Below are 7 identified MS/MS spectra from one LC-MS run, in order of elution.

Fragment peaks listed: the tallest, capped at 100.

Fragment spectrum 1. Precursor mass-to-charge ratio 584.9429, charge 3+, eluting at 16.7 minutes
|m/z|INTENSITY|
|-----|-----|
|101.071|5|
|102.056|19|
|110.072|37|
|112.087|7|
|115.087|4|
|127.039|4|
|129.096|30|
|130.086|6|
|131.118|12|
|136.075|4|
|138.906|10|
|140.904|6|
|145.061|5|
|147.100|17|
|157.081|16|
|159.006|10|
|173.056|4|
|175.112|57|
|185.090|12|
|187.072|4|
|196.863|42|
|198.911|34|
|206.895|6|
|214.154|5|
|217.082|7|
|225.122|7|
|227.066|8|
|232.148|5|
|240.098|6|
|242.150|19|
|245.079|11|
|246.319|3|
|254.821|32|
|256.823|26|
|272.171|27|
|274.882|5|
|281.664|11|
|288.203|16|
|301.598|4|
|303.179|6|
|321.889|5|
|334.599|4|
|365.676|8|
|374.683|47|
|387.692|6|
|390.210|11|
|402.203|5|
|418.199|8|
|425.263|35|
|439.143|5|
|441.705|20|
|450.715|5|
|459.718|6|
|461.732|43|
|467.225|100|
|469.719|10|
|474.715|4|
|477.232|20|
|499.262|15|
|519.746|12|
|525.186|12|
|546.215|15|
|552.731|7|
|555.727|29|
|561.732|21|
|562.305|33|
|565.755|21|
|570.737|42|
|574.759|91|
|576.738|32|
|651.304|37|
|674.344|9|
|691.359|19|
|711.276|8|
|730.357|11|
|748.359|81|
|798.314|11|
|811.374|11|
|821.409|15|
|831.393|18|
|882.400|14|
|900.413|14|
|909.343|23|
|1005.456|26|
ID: SSSRPTSAGSSPSSSSAGR
Posterior probability: 0.99
Modified residues: none; Cleavages seen: 8 of 18; Organism: Gallus gallus
Fragment annotation: y(3) at 303.179; y(4) at 390.210; y(7) at 651.304; y(8) at 748.359; y(8)²⁺ at 374.683; b(4) at 418.199; b(8)²⁺ at 387.692; b(9) at 831.393; b(10)²⁺ at 459.718; b(11) at 1005.456; y(8)-H2O at 730.357; y(8)-H2O²⁺ at 365.676; b(10)-H2O at 900.413; b(10)-H2O²⁺ at 450.715; immonium R-NH3 at 112.087

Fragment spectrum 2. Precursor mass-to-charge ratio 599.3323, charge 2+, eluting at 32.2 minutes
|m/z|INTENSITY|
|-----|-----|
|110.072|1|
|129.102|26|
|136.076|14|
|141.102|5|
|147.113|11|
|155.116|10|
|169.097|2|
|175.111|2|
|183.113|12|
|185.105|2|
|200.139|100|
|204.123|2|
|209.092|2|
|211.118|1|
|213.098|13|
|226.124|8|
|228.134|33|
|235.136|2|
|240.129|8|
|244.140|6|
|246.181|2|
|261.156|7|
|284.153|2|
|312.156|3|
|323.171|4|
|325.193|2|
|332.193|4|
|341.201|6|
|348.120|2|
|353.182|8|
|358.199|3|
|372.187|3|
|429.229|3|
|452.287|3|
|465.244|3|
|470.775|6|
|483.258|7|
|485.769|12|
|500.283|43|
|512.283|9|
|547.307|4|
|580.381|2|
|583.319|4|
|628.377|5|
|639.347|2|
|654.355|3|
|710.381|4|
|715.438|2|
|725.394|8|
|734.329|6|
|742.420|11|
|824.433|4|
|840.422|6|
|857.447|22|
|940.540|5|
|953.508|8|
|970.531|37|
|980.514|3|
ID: NILDNKPAANK
Posterior probability: 0.99
Modified residues: none; Cleavages seen: 8 of 10
Fragment annotation: y(1) at 147.113; y(2) at 261.156; y(3) at 332.193; y(5) at 500.283; y(6) at 628.377; y(7) at 742.420; y(8) at 857.447; y(8)²⁺ at 429.229; y(9) at 970.531; y(9)²⁺ at 485.769; b(2) at 228.134; y(1)-H2O at 129.102; y(5)-NH3 at 483.258; y(7)-NH3 at 725.394; y(8)-NH3 at 840.422; y(9)-NH3 at 953.508; a(2) at 200.139; int PA-CO at 141.102; int PA at 169.097

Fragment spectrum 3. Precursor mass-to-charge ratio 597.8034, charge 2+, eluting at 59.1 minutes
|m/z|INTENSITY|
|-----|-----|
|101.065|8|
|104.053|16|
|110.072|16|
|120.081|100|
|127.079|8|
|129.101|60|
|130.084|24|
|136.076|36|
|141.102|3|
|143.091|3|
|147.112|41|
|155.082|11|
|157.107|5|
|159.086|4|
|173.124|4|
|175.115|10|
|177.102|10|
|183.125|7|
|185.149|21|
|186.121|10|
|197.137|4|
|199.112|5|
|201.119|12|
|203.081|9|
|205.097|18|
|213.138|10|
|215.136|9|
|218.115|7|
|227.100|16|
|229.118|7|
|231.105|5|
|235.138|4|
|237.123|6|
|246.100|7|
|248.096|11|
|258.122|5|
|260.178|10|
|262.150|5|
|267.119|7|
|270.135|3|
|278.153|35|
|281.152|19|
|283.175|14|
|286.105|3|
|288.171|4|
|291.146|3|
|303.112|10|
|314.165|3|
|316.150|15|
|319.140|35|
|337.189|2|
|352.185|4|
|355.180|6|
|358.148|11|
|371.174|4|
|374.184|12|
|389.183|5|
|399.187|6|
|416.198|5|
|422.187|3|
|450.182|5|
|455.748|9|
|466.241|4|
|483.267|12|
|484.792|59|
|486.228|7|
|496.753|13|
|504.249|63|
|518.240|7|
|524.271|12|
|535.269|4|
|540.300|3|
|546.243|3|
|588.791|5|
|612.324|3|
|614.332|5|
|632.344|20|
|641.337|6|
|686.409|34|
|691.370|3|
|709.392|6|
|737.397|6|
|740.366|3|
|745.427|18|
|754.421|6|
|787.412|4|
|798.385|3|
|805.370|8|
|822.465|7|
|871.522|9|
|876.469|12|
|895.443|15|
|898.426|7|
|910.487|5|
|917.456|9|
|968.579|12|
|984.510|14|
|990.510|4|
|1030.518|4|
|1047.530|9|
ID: FGNMLKPEMK
Posterior probability: 0.99
Modified residues: none; Cleavages seen: 8 of 9; Organism: Gallus gallus
Fragment annotation: y(1) at 147.112; y(2) at 278.153; y(4) at 504.249; y(5) at 632.344; y(6) at 745.427; y(7) at 876.469; y(8) at 990.510; y(9) at 1047.530; y(9)²⁺ at 524.271; b(2) at 205.097; b(3) at 319.140; b(4) at 450.182; b(8) at 917.456; y(1)-H2O at 129.101; y(3)-H2O at 389.183; y(5)-H2O at 614.332; b(5)-NH3 at 546.243; a(2) at 177.102; a(3) at 291.146; a(4) at 422.187; int GNM at 303.112; int GNML at 416.198; immonium M at 104.053; immonium F at 120.081

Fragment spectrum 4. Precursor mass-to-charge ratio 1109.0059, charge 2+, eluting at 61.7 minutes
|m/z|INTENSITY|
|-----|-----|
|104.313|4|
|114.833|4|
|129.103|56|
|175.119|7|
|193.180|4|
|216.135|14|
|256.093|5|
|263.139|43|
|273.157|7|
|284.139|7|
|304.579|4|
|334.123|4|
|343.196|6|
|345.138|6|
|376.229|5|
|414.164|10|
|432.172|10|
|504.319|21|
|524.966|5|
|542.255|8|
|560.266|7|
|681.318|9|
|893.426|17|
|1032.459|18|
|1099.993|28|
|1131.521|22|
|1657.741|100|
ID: ASEGSKPWQDVSTYGSSSTSR
Posterior probability: 0.90
Modified residues: none; Cleavages seen: 7 of 20
Fragment annotation: y(1) at 175.119; y(7) at 681.318; y(10) at 1032.459; y(11) at 1131.521; y(15) at 1657.741; y(16)²⁺ at 893.426; b(4) at 345.138; b(5) at 432.172; b(6) at 560.266; b(5)-H2O at 414.164; b(6)-H2O at 542.255; prec-H2O²⁺ at 1099.993; int SK at 216.135; int GSK at 273.157; int PW at 284.139

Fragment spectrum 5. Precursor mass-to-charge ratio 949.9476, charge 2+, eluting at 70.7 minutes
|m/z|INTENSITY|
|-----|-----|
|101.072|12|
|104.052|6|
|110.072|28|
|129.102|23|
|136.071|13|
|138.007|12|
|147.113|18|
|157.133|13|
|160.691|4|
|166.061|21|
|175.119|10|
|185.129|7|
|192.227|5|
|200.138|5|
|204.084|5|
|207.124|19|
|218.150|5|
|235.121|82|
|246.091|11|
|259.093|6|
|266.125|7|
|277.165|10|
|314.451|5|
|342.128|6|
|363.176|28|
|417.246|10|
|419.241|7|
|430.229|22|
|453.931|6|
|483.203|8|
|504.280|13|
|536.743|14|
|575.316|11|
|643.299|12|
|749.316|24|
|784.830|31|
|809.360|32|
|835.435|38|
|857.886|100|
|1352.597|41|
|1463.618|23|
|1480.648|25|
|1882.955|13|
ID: ALPHQGLAEDSHYC(+45.99)LAK
Posterior probability: 0.99
Modified residues: methylthio (MMTS) blocking on C14; Cleavages seen: 8 of 16; Organism: Gallus gallus
Fragment annotation: y(1) at 147.113; y(2) at 218.150; y(5) at 643.299; y(12) at 1352.597; y(13) at 1480.648; y(14)²⁺ at 809.360; y(15)²⁺ at 857.886; b(2) at 185.129; b(4) at 419.241; b(14)²⁺ at 784.830; y(1)-H2O at 129.102; y(2)-H2O at 200.138; y(8)-NH3²⁺ at 483.203; y(13)-NH3 at 1463.618; a(2) at 157.133; int PH-CO at 207.124; int PH at 235.121; int HQ at 266.125; int PHQ at 363.176; immonium Q at 101.072; immonium H at 110.072

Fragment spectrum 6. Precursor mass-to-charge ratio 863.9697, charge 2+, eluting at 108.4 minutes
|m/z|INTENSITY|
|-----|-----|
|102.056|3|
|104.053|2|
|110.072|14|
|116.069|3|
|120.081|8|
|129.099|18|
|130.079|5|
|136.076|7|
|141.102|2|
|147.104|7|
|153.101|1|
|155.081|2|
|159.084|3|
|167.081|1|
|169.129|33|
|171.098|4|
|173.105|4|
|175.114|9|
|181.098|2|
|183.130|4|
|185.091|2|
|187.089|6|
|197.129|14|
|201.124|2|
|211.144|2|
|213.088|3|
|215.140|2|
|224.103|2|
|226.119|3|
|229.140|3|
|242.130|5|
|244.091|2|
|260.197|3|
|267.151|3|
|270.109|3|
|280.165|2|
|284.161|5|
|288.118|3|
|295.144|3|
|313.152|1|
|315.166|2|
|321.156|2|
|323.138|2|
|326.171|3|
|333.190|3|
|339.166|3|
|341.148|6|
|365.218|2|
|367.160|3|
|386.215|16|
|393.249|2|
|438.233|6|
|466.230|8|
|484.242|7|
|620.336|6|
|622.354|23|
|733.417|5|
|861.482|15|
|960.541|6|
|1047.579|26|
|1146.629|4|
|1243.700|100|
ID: EGTPVPVSVQLSSITGR
Posterior probability: 0.99
Modified residues: none; Cleavages seen: 9 of 16; Organism: Gallus gallus
Fragment annotation: y(3) at 333.190; y(6) at 620.336; y(7) at 733.417; y(8) at 861.482; y(9) at 960.541; y(10) at 1047.579; y(11) at 1146.629; y(12) at 1243.700; y(12)²⁺ at 622.354; b(3) at 288.118; b(5) at 484.242; b(3)-H2O at 270.109; b(4)-H2O at 367.160; b(5)-H2O at 466.230; a(1) at 102.056; int PV at 197.129; int LS at 201.124; int IT at 215.140; int PVS at 284.161; int SVQ at 315.166; int PVPV at 393.249

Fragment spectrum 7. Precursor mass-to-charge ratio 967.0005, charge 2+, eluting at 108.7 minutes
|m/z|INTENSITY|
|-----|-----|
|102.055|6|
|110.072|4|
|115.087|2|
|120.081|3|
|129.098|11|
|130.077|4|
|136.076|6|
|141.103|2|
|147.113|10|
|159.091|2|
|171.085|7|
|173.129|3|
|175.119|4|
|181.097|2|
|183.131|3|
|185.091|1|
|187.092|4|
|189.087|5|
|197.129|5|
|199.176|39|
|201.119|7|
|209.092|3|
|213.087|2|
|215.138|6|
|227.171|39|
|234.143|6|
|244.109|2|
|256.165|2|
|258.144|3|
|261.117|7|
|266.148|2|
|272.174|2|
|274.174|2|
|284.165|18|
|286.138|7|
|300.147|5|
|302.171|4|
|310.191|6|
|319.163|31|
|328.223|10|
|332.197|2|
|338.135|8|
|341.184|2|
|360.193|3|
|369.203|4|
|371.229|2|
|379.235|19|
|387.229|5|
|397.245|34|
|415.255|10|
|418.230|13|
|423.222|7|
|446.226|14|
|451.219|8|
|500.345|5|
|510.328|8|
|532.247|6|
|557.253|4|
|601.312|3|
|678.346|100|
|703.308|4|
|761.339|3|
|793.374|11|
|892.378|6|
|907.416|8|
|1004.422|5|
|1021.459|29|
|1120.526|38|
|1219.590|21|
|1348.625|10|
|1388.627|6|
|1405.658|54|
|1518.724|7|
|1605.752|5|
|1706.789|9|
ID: LITSIGEVVNNDPYVGDK
Posterior probability: 0.99
Modified residues: none; Cleavages seen: 13 of 17
Fragment annotation: y(1) at 147.113; y(3) at 319.163; y(4) at 418.230; y(6) at 678.346; y(7) at 793.374; y(8) at 907.416; y(9) at 1021.459; y(10) at 1120.526; y(11) at 1219.590; y(12) at 1348.625; y(13) at 1405.658; b(3) at 328.223; b(4) at 415.255; y(9)-NH3 at 1004.422; y(13)-NH3 at 1388.627; b(4)-H2O at 397.245; b(5)-H2O at 510.328; int DP-CO at 185.091; int TS at 189.087; int IT-H2O at 197.129; int DP at 213.087; int IT at 215.138; int SIG at 258.144; int GEV at 286.138; int ITS at 302.171; int PYV at 360.193; immonium E at 102.055; immonium Y at 136.076

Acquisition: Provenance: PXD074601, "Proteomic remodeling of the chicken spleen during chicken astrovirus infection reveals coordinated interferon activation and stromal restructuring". Derived from Gallus gallus. Experimental condition: strain: specific-pathogen-free White Leghorn; material: spleen; time: 4 days post-infection. Proteolysis was carried out with trypsin. Instrument of acquisition: Q Exactive.